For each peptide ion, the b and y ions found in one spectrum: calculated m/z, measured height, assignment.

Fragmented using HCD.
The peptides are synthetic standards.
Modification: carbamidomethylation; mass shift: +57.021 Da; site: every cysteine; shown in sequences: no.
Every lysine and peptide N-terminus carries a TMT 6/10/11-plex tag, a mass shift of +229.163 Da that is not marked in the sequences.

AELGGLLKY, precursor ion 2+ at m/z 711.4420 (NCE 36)
182.081 : 5 = y1
301.207 : 41 = b1
430.250 : 100 = b2
539.339 : 56 = y2
543.334 : 43 = b3
600.355 : 29 = b4
620.905 : 69 = b8²⁺
652.423 : 36 = y3
657.377 : 53 = b5
765.507 : 11 = y4
770.461 : 80 = b6
822.529 : 27 = y5
879.550 : 83 = y6
883.545 : 62 = b7
992.634 : 54 = y7
1121.677 : 36 = y8

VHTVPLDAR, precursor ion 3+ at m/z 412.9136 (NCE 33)
175.119 : 19 = y1
233.652 : 45 = b2²⁺
246.156 : 46 = y2
284.176 : 30 = b3²⁺
286.164 : 20 = y5²⁺
329.239 : 26 = b1
361.183 : 18 = y3
466.298 : 46 = b2
474.267 : 22 = y4
567.345 : 21 = b3
571.320 : 100 = y5
666.414 : 3 = b4
670.388 : 4 = y6

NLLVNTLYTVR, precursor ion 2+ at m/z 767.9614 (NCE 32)
175.119 : 95 = y1
274.187 : 12 = y2
344.213 : 100 = b1
375.235 : 15 = y3
457.297 : 82 = b2
538.298 : 13 = y4
570.381 : 81 = b3
651.382 : 12 = y5
669.450 : 62 = b4
752.430 : 11 = y6
783.493 : 28 = b5
866.473 : 67 = y7
884.540 : 42 = b6
965.541 : 81 = y8
997.624 : 56 = b7
1078.625 : 90 = y9
1160.688 : 28 = b8
1191.710 : 55 = y10
1261.735 : 15 = b9

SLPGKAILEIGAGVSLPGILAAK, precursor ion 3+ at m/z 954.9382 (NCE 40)
317.202 : 30 = b1
376.276 : 34 = y1
430.286 : 26 = b2
447.313 : 32 = y2
471.313 : 12 = b5²⁺
506.342 : 3 = y8²⁺
506.831 : 26 = b6²⁺
518.350 : 42 = y3
563.373 : 39 = b7²⁺
619.915 : 35 = b8²⁺
631.434 : 33 = y4
684.437 : 100 = b9²⁺
740.979 : 24 = b10²⁺
744.518 : 5 = y5
769.490 : 39 = b11²⁺
801.540 : 15 = y6
805.008 : 24 = b12²⁺
833.519 : 46 = b13²⁺
869.537 : 3 = y16²⁺
883.053 : 12 = b14²⁺
898.592 : 79 = y7
926.569 : 11 = b15²⁺
941.618 : 8 = b5
1011.676 : 8 = y8
1012.656 : 11 = b6
1098.708 : 10 = y9
1125.740 : 9 = b7
1238.824 : 5 = b8
1254.798 : 4 = y11
1367.866 : 9 = b9
1382.857 : 3 = y13
1480.950 : 3 = b10
1666.030 : 2 = b13

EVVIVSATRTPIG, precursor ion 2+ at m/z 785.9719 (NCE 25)
286.176 : 50 = y3
359.213 : 97 = b1
387.224 : 18 = y4
458.281 : 84 = b2
557.350 : 94 = b3
592.864 : 67 = b9²⁺
643.388 : 85 = b10²⁺
644.373 : 25 = y6
670.434 : 84 = b4
715.410 : 20 = y7
748.456 : 100 = b12²⁺
769.502 : 59 = b5
802.442 : 81 = y8
856.534 : 20 = b6
901.510 : 63 = y9
927.571 : 16 = b7
1014.594 : 64 = y10
1113.663 : 53 = y11
1212.731 : 42 = y12
1285.768 : 9 = b10